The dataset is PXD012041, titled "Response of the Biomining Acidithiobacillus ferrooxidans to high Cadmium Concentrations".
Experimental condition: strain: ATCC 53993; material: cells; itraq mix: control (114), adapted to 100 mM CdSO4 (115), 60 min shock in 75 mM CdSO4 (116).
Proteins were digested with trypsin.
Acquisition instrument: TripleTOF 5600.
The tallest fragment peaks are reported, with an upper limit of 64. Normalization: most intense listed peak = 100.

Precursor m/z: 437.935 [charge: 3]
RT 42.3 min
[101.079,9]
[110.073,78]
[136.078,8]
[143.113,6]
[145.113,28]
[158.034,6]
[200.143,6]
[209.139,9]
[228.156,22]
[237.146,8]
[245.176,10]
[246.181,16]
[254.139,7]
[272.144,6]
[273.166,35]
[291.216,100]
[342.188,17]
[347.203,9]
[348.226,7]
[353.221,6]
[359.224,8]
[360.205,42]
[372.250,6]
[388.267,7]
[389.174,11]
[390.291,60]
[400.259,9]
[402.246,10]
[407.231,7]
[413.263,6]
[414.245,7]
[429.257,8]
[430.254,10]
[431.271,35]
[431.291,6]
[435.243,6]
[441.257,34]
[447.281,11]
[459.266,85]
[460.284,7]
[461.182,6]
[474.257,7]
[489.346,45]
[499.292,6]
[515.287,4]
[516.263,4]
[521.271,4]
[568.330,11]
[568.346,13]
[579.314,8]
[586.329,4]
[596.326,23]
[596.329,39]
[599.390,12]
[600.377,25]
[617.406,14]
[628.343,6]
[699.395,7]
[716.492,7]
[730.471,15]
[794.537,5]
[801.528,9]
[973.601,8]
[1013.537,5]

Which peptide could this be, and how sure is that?
* [iTRAQ4plex]-QSVHVQVVK[iTRAQ4plex] (99%)

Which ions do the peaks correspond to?
- 291.216: y1 +K[iTRAQ4plex]
- 390.291: y2 +V
- 489.346: y3 +V
- 245.176: y3++
- 617.406: y4 +Q
- 716.492: y5 +V
- 273.166: b1 +[iTRAQ4plex]-Q
- 360.205: b2 +S
- 459.266: b3 +V
- 596.326: b4 +H
- 600.377: y4-NH3
- 342.188: b2-H2O
- 441.257: b3-H2O
- 431.271: a3
- 568.330: a4
- 110.073: imm H

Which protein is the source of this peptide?
Large ribosomal subunit protein uL10 (rplJ, B5ELX0), residues 48 to 56.

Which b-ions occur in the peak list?
b1, b2, b3 and b4.

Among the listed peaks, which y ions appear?
y1, y2, y3, y4 and y5.

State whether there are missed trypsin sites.
No missed sites.